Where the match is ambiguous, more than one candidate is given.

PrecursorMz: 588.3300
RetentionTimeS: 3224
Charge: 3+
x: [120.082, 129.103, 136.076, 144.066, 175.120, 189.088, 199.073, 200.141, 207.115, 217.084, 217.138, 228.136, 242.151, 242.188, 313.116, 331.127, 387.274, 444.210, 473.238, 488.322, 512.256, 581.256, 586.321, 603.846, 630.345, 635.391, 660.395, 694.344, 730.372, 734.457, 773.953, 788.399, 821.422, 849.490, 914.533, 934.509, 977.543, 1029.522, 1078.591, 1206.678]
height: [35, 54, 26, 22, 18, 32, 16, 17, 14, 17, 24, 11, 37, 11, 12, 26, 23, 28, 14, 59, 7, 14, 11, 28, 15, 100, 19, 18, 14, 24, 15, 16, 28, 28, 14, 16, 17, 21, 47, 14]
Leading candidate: DTNLIKTQDVFTVIR
Probability: 99%
PTMs: none
Chemical formula: C78H131N21O25
Share of listed intensity explained: 66%
Source protein: Glutamyl aminopeptidase (ENPEP, Q07075)
Protein positions: 841-855
Neutral mass: 1761.968 Da
Order not fixed by the main ion series: D1-T2, V13-I14
Labelled peaks: 120.082 = Imm-F, 175.120 = y1, 189.088 = a2, 199.073 = b2-18, 200.141 = internal NL-28, 217.084 = b2, 228.136 = internal NL, 242.188 = internal IK, 313.116 = b3-18, 331.127 = b3, 387.274 = y3, 444.210 = b4, 473.238 = internal KTQD, 488.322 = y4, 603.846 = y10^2, 635.391 = y5, 660.395 = y11^2, 734.457 = y6, 773.953 = y13^2, 849.490 = y7, 977.543 = y8, 1029.522 = b9, 1078.591 = y9, 1206.678 = y10

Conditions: Species sampled: Homo sapiens. The protein sample was treated with trypsin for digestion. Fragmented using HCD.